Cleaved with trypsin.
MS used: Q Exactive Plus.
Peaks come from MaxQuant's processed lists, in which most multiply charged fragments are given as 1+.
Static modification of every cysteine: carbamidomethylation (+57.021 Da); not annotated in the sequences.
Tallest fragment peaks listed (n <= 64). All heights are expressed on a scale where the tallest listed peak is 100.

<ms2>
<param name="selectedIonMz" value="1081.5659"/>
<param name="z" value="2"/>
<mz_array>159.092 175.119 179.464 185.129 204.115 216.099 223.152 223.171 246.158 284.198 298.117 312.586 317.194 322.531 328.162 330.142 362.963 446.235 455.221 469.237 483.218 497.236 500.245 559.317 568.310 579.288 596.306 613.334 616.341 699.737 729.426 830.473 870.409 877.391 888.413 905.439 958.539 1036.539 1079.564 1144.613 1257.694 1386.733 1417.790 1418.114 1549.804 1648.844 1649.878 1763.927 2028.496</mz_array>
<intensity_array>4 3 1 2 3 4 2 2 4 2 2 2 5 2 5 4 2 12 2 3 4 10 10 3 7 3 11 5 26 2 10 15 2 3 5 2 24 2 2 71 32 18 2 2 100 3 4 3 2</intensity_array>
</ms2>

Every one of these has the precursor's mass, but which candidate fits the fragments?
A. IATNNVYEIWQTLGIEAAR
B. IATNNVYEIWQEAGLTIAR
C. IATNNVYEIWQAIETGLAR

A: IATNNVYEIWQTLGIEAAR.

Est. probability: 99%
Labelled peaks: y13 = 1549.804, y10 = 1144.613, y11 = 1257.694, y6 = 616.341, y9 = 958.539, y12 = 1386.733, y8 = 830.473, y4 = 446.235, b6-17 = 596.306, y7 = 729.426, b5-17 = 497.236, b6 = 613.334, y3 = 317.194, b8-17 = 888.413, int(NNV) = 328.162, int(TN) = 216.099, int(TNN) = 330.142, y2 = 246.158, imm(W) = 159.092, y5 = 559.317, y1 = 175.119, b8 = 905.439, b2 = 185.129, int(LGI) = 284.198